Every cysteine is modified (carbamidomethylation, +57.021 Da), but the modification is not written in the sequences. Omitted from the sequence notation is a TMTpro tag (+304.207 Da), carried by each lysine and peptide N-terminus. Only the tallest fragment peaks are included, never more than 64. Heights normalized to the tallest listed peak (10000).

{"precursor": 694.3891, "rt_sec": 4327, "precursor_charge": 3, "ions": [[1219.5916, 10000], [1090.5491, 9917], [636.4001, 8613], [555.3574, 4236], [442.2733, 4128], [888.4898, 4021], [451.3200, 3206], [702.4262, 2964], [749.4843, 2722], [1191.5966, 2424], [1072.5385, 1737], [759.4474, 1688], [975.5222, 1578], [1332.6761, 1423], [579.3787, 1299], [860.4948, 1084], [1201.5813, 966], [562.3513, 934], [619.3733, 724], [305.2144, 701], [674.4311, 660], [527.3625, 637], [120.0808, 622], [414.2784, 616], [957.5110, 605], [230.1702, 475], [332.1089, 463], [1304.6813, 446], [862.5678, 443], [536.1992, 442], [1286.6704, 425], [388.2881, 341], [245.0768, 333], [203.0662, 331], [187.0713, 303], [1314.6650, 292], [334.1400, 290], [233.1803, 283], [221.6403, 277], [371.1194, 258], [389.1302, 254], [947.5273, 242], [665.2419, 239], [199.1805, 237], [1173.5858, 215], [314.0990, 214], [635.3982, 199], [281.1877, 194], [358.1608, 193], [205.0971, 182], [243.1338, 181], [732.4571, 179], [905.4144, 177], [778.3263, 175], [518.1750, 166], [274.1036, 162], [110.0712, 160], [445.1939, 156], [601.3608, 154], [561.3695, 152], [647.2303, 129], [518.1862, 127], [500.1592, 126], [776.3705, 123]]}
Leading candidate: HIFGESDELIGQK
Assignment confidence: 0.99
Could also be: none in contention
Theoretical neutral mass: 2080.1450 Da
Precursor error: +0.2 ppm
Observed mass: 2080.145 Da
Stretches of unproven order: none
Peaks accounted for:
Imm-H: 110.0712
Imm-F: 120.0808
int GE: 187.0713
int SD: 203.0662
int FG: 205.0971
b1²⁺: 221.6403
int EL: 243.1338
int DE: 245.0768
int GES: 274.1036
tag ion: 305.2144
int ESD-H2O: 314.0990
int ESD: 332.1089
int FGE: 334.1400
int DEL: 358.1608
int GESD: 389.1302
a1: 414.2784
b1: 442.2733
int SDEL: 445.1939
y1: 451.3200
a2: 527.3625
b2: 555.3574
y2-H2O: 561.3695
y2-NH3: 562.3513
y2: 579.3787
y3-NH3: 619.3733
y3: 636.4001
a3: 674.4311
b3: 702.4262
y4-NH3: 732.4571
y4: 749.4843
b4: 759.4474
a5: 860.4948
y5: 862.5678
b5: 888.4898
a6: 947.5273
b6-H2O: 957.5110
b6: 975.5222
b7-H2O: 1072.5385
b7: 1090.5491
a8: 1191.5966
b8-H2O: 1201.5813
b8: 1219.5916
a9: 1304.6813
b9-H2O: 1314.6650
b9: 1332.6761

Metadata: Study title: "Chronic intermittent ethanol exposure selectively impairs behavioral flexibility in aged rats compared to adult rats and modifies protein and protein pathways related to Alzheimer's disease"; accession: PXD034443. The origin of the sample is Rattus norvegicus. Recorded for this sample: material: hippocampus; time: young adult (8 weeks old at start); tmt mix: ethanol gavage and water gavage rats; fraction: 1. Digestion was done with trypsin. Instrument: Q Exactive HF.